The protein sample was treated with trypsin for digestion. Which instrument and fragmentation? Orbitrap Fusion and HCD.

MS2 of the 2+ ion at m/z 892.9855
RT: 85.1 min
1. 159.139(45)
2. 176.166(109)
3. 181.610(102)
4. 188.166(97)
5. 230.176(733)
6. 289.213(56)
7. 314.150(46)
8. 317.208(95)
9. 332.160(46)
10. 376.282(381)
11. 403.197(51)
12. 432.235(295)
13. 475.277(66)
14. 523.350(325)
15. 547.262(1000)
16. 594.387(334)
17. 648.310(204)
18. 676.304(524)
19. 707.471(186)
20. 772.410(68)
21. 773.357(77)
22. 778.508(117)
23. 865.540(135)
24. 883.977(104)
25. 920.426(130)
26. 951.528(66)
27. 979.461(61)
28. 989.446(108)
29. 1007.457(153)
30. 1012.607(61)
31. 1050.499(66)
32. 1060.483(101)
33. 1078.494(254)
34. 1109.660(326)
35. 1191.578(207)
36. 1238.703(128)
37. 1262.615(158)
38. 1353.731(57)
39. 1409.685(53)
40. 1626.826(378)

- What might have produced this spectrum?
  [+229.1629]-SDDEPFSALAFK[+229.1629] (firm)

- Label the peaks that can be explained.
    376.28 y1+ +K[+229.1629]
  523.35 y2+ +F
  594.39 y3+ +A
  707.47 y4+ +L
  778.51 y5+ +A
  865.54 y6+ +S
  1012.61 y7+ +F
  1109.66 y8+ +P
  1238.70 y9+ +E
  1353.73 y10+ +D
  317.21 b1+ +[+229.1629]-S
  432.24 b2+ +D
  547.26 b3+ +D
  676.30 b4+ +E
  773.36 b5+ +P
  920.43 b6+ +F
  1007.46 b7+ +S
  1078.49 b8+ +A
  1191.58 b9+ +L
  1262.62 b10+ +A
  1409.69 b11+ +F
  989.45 b7-H2O+
  1060.48 b8-H2O+
  289.21 a1+
  648.31 a4+
  979.46 a7+
  1050.50 a8+
  883.98 precursor-H2O++
  314.15 int PFS-H2O
  332.16 int PFS
  403.20 int PFSA

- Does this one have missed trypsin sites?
  It has none.

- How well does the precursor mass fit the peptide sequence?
  From the calculated m/z, 892.9772, an error of +9.3 ppm follows.

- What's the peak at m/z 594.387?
  The ion observed at m/z 594.387 is y3+. It represents the last 3 residues (AFK), charge 1+.

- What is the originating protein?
  Elongation factor G (fusA, P0A6N0), residues 312 to 323.